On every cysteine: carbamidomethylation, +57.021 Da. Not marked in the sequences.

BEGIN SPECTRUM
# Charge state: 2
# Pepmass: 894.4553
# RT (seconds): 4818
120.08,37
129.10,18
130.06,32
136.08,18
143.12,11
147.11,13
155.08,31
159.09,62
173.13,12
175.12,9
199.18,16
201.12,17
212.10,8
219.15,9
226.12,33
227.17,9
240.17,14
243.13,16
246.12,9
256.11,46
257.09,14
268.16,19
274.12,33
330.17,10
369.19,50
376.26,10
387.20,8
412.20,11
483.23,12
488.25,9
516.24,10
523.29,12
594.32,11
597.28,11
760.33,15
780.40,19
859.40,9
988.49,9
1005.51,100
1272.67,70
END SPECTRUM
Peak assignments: {"129.10": "y1-H2O", "136.08": "imm. Y", "147.11": "y1", "155.08": "internal PG", "159.09": "imm. W", "173.13": "internal SL-CO", "201.12": "internal SL", "226.12": "internal PQ", "243.13": "internal LE", "246.12": "a2", "256.11": "b2-H2O", "268.16": "internal PGI", "274.12": "b2", "330.17": "internal SLE", "369.19": "b3-H2O", "387.20": "b3", "412.20": "internal PQW", "483.23": "internal PQWA", "488.25": "a4", "516.24": "b4", "523.29": "y4", "594.32": "y5", "597.28": "internal PQWAN", "760.33": "internal PQWANY", "780.40": "y6", "988.49": "y8-NH3", "1005.51": "y8", "1272.67": "y11"}
Rank 1: WSLEPGIPQWANYVK, 99%
PTMs: none; Chemical formula: C86H122N20O22; Precursor mass error: -4.6 ppm; Matched intensity: 79%; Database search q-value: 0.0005; From protein: Galactokinase (Galk1, Q9R0N0); Organism: Mus musculus; Precursor neutral mass: 1786.896 Da; Order not shown by the fragments: W1-S2, P5-I7, P8-Q9, N12-V14

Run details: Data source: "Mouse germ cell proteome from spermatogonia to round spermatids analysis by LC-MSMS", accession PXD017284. Sampled organism(s): Mus musculus. Sample conditions: material: male germ cells; fraction: fraction 5. Digest: trypsin. Spectra were recorded on Q Exactive HF using HCD fragmentation.